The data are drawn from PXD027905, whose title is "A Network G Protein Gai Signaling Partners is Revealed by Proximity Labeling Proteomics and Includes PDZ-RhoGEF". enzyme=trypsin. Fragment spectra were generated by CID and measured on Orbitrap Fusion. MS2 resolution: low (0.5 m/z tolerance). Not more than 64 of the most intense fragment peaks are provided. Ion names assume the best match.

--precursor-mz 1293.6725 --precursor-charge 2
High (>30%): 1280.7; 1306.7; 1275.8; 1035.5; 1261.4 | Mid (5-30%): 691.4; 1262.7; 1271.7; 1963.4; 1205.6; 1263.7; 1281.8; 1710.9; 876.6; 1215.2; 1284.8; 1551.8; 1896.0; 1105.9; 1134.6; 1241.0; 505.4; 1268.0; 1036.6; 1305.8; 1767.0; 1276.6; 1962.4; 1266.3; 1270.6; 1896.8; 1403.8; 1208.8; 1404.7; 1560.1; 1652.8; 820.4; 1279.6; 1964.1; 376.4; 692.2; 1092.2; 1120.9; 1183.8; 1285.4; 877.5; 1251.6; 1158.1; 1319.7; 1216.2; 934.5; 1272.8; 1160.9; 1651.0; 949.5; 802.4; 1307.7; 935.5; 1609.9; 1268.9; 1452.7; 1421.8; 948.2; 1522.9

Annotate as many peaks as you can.
y1 +K(+229.16) 376.4; y2 +E 505.4; y3 +W 691.4; y4 +E 820.4; y5 +N 934.5; y6 +T 1035.5; y7 +V 1134.6; y8 +A 1205.6; y9 +T 1306.7; y10 +D 1421.8; y11 +T 1522.9; y12 +S 1609.9; y13 +T 1710.9; b5 876.6; b9 1280.7; b11 +TA 1452.7; b12 +V 1551.8; b13 +T 1652.8; b14 +N 1767.0; b15 +E 1896.0; y4-H2O 802.4; y10-H2O 1403.8; y17-H2O++ 1092.2; b9-H2O 1262.7; a6 949.5; precursor-H2O++ 1284.8; y3 M+1 692.2; b5 M+1 877.5; y6 M+1 1036.6; b9 M+1 1281.8; y9 M+1 1307.7

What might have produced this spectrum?
(+229.16)-RTFLETSTDTAVTNEWEK(+229.16) (confidence 99%)

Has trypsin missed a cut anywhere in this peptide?
Cleavage did not occur after R1; the total is 1.

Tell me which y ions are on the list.
y1, y2, y3, y4, y5, y6, y7, y8, y9, y10, y11, y12 and y13.

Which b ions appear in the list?
b5, b9, b11, b12, b13, b14 and b15.